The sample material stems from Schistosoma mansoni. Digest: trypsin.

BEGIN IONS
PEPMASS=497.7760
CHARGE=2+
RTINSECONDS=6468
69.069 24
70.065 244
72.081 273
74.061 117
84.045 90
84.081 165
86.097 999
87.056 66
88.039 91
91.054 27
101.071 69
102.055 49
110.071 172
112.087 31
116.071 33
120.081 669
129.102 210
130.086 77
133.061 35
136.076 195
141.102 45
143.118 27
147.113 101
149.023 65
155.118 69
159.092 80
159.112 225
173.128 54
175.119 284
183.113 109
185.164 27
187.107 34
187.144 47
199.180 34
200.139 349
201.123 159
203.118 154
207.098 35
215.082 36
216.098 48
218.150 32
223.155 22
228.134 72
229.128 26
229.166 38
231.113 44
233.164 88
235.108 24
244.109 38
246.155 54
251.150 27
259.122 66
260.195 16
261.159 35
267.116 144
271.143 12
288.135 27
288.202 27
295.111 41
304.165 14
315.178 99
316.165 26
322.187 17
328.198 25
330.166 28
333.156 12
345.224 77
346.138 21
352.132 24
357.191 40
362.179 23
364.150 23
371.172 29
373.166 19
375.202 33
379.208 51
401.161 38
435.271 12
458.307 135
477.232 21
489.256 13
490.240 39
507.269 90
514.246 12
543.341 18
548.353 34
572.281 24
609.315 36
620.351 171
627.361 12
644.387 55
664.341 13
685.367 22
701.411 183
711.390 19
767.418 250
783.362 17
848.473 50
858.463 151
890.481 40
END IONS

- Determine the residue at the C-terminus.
  Arginine (R)

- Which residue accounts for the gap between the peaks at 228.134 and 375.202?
  gap=147.068; residue=phenylalanine (F); residue mass=147.068

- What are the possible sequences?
  NLFLQGFR (confident, 99%)

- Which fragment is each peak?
  * 175.12 = y1
* 322.19 = y2
* 379.21 = y3
* 507.27 = y4
* 620.35 = y5
* 767.42 = y6
* 228.13 = b2
* 375.20 = b3
* 362.18 = y3-NH3
* 489.26 = y4-H2O
* 490.24 = y4-NH3
* 357.19 = b3-H2O
* 87.06 = a1
* 200.14 = a2
* 333.16 = int QGF
* 84.05 = imm(Q-NH3)
* 86.10 = imm(L/I)
* 101.07 = imm(Q)
* 112.09 = imm(R-NH3)
* 120.08 = imm(F)
Probable second peptide in the scan: M[Oxidation]FGWLVAR/2 at m/z 498.26, with y2 246.16, b2 295.11, y3 345.22, b3 352.13, y4 458.31, y5 644.39, y6 701.41, y7 848.47